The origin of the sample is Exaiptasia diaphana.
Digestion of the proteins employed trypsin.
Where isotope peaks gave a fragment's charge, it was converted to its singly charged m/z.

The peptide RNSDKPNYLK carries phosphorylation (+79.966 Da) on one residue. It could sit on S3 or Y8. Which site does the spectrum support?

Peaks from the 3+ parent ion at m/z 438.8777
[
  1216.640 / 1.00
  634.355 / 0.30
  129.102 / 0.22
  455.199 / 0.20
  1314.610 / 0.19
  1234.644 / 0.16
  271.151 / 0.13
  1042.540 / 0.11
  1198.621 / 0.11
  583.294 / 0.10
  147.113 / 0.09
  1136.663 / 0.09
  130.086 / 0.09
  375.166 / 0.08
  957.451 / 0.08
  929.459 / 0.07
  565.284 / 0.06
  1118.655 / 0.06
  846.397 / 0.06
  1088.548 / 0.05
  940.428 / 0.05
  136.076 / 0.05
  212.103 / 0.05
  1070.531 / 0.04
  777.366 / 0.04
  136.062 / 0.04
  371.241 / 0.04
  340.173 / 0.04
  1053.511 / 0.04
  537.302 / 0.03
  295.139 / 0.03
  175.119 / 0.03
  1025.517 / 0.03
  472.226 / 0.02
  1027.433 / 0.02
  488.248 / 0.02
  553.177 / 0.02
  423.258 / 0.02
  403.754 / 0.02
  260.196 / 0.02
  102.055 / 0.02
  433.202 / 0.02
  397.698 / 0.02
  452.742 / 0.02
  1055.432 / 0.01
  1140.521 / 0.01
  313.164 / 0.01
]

The ions y4+ at 537.302, b4+ at 553.177 and y5+ at 634.355 fit S3 and not Y8. Site: S3. Peptide: RNS(+79.97)DKPNYLK.

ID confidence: very strong
Peak annotations:
| m/z | ion |
|---|---|
| 129.102 | y1-H2O+ |
| 130.086 | y1-NH3+ |
| 136.076 | imm Y |
| 147.113 | y1+ |
| 260.196 | y2+ |
| 271.151 | b2+ |
| 340.173 | b3-H3PO4+ |
| 375.166 | PNY internal |
| 397.698 | b7-H3PO4++ |
| 423.258 | y3+ |
| 433.202 | p-NH3+++ |
| 455.199 | b4-H3PO4+ |
| 488.248 | PNYL internal |
| 537.302 | y4+ |
| 553.177 | b4+ |
| 583.294 | b5-H3PO4+ |
| 634.355 | y5+ |
| 957.451 | b8-H3PO4+ |
| 1027.433 | a8+ |
| 1055.432 | b8+ |
| 1070.531 | b9-H3PO4+ |